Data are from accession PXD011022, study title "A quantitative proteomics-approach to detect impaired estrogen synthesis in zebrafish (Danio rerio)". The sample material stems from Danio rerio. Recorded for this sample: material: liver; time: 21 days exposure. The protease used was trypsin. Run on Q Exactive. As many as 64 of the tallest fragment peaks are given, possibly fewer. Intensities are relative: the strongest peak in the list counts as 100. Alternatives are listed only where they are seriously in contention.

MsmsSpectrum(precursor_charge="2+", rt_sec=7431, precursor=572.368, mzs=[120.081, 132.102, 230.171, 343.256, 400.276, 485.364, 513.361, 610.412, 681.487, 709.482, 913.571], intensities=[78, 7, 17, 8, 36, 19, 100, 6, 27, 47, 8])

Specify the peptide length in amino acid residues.
Length: 9 residues.

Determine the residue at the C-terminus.
Leucine or isoleucine, symbol L/I.

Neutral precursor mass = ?
It comes to 1142.721 Da, via (m/z − 1.00728) × 2.

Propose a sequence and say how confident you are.
- (tmt)-LGLPVFGVL [high]

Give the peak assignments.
{"120.08": "immonium F", "132.10": "y1", "230.17": "intact tag", "343.26": "b1", "400.28": "b2", "485.36": "a3", "513.36": "b3", "610.41": "b4", "681.49": "a5", "709.48": "b5", "913.57": "b7"}

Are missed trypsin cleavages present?
Zero missed sites.